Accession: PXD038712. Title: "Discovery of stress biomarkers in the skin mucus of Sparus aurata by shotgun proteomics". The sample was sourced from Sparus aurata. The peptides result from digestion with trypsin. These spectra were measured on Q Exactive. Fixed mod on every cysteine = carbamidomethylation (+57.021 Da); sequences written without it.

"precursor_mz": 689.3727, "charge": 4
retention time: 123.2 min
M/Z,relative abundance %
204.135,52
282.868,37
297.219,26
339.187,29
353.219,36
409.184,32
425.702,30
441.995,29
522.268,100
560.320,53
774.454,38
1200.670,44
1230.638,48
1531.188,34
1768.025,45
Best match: AAEHLPALAVLSHTPDGATQTIAWVGK [60%]
Precursor neutral mass: 2753.462 Da
Fragment annotation:
522.268,b5
560.320,y5
204.135,y2
774.454,y7
353.219,int(PALA)
409.184,b4